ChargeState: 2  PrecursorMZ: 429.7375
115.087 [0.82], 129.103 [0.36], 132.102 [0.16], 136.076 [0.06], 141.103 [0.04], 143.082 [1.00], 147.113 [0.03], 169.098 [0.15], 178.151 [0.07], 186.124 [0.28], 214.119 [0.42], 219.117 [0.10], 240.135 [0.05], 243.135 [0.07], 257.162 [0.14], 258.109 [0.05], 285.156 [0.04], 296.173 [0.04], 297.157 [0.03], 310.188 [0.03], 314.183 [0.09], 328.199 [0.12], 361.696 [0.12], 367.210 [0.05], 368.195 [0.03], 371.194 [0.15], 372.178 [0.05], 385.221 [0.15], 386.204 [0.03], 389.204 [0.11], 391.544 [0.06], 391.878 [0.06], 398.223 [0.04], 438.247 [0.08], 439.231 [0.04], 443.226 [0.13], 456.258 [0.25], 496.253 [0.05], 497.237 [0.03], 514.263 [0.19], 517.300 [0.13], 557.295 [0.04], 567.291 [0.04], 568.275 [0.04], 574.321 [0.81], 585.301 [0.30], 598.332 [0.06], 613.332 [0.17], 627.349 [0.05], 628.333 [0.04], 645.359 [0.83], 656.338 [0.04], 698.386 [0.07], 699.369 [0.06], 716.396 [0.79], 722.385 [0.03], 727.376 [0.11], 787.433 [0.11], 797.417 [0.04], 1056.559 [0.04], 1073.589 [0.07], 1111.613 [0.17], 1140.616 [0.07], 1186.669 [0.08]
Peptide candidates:
1) AAAAGKQEL (prob. 0.99)
Calculated mass: 857.4607 Da
Intensity explained: 70%
Bonds covered: 8 of 8
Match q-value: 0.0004
Peak assignments:
mz,ion
115.087,a2
132.102,y1
143.082,b2
186.124,a3
214.119,b3
243.135,y2-H2O
257.162,a4
258.109,int QE
285.156,b4
314.183,int GKQ
328.199,int AAGK
368.195,int KQE-H2O
371.194,y3-H2O
372.178,y3-NH3
385.221,int AGKQ
386.204,int KQE
389.204,y3
443.226,int GKQE
517.300,y4
557.295,y5-NH3
574.321,y5
598.332,b7
627.349,y6-H2O
628.333,y6-NH3
645.359,y6
698.386,y7-H2O
699.369,y7-NH3
716.396,y7
727.376,b8
787.433,y8

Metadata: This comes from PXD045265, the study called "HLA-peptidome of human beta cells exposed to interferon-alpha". Sample origin: Homo sapiens. Experimental condition: strain: ECN90 beta-cell line; material: pancreatic beta cells; treatment: interferon-alpha; fraction: even HPLC fractions pool. Which protease was used? None; the peptides were measured undigested. Acquired on Q Exactive HF.